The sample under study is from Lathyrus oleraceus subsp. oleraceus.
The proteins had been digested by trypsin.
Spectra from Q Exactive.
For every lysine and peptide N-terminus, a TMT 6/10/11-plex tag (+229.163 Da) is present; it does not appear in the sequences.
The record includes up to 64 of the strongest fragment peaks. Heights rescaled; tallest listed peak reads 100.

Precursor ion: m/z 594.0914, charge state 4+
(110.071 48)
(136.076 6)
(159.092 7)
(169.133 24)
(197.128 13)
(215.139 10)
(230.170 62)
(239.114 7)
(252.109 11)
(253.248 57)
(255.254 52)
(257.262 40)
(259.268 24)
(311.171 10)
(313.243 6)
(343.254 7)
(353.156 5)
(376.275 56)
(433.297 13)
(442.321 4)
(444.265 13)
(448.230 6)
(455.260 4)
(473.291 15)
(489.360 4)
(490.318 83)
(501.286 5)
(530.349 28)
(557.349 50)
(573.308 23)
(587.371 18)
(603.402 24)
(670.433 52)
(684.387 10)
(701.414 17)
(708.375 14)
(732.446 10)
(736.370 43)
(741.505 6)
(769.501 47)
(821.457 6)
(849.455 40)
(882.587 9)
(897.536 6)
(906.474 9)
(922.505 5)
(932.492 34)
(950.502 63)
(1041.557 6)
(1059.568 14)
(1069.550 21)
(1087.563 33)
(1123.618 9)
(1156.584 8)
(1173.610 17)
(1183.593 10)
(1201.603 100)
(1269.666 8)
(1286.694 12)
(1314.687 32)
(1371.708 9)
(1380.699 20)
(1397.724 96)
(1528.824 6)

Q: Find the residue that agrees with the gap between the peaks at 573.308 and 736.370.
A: Gap of 163.062 observed, consistent with residue mass 163.063 for tyrosine (Y).

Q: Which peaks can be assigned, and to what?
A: y1 +K = 376.275, y2 +N = 490.318, y3 +I = 603.402, y4 +E = 732.446, b2 +VD = 444.265, b3 +E = 573.308, b4 +Y = 736.370, b5 +I = 849.455, b6 +T = 950.502, b7 +H = 1087.563, b8 +N = 1201.603, b9 +L = 1314.687, b10++ +T = 708.375, b11 +L = 1528.824, b12++ +L = 821.457, y2-NH3 = 473.291, b6-H2O = 932.492, b7-H2O = 1069.550, b8-H2O = 1183.593, b10-H2O = 1397.724, a6 = 922.505, a7 = 1059.568, a8 = 1173.610, a9 = 1286.694, IT-H2O internal = 197.128, IT internal = 215.139, TH internal = 239.114, HN internal = 252.109, THN internal = 353.156, imm H = 110.071, imm Y = 136.076, whole tag = 230.170

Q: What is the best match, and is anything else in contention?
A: {"VDEYITHNLTLLEINK": "99%"}
Probable co-eluting peptide: LVDLVIPVNGPGK/3 at m/z 593.71, with y2 = 433.297, b2 = 442.321, y3 = 530.349, b3 = 557.349, y4 = 587.371, b4 = 670.433, y5 = 701.414, b5 = 769.501, b6 = 882.587, y7 = 897.536